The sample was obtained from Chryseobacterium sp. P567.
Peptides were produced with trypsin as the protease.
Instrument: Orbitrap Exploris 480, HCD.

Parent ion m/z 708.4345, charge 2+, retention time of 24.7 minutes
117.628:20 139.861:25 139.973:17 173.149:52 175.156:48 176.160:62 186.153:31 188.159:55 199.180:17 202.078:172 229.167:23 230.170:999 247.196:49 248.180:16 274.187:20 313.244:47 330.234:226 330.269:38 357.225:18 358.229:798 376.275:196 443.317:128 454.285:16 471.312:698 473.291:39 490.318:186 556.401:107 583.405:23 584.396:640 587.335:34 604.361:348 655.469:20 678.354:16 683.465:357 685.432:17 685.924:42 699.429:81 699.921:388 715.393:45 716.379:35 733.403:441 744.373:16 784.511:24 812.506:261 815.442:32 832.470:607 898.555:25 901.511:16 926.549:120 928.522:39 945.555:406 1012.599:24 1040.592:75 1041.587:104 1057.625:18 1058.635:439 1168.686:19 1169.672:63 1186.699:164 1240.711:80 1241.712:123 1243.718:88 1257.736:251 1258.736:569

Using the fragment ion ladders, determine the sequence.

The neutral mass calculated from the precursor m/z 708.4345 and charge 2+ is 1414.854 Da.

The y ladder begins at 19.018 (water plus a proton) and is read from the C-terminus:
y1 376.275: +357.257 = K(+229.16)
y2 490.318: +114.043 = N
y3 604.361: +114.043 = N
y4 733.403: +129.042 = E
y5 832.470: +99.067 = V
y6 945.555: +113.085 = L/I
y7 1058.635: +113.080 = L/I
From the last y ion to the intact peptide (MH+): 357.23 = Q with the terminal +229.16

Beginning at a proton (1.007), read the b ions from the N-terminus:
b1 358.229: +357.222 = Q with the terminal +229.16
b2 471.312: +113.083 = L/I
b3 584.396: +113.084 = L/I
b4 683.465: +99.069 = V
b5 812.506: +129.041 = E
b6 926.549: +114.043 = N
b7 1040.592: +114.043 = N
Mass difference, last b ion to MH+ minus H2O: 357.26 = K(+229.16)

Spectrum assigned to [+229.1629]-QLIVENNK[+229.1629] (calc. 1414.855 Da). Caveat: nothing in these steps tells L from I.

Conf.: 99%
Assignments: 230.170 -> tag ion; 330.234 -> a1+; 358.229 -> b1+; 376.275 -> y1+; 443.317 -> a2+; 454.285 -> b2-NH3+; 471.312 -> b2+; 490.318 -> y2+; 556.401 -> a3+; 584.396 -> b3+; 587.335 -> y3-NH3+; 604.361 -> y3+; 655.469 -> a4+; 683.465 -> b4+; 699.429 -> precursor-H2O++; 699.921 -> precursor-NH3++; 715.393 -> y4-H2O+; 716.379 -> y4-NH3+; 733.403 -> y4+; 784.511 -> a5+; 812.506 -> b5+; 815.442 -> y5-NH3+; 832.470 -> y5+; 898.555 -> a6+; 926.549 -> b6+; 928.522 -> y6-NH3+; 945.555 -> y6+; 1012.599 -> a7+; 1040.592 -> b7+; 1058.635 -> y7+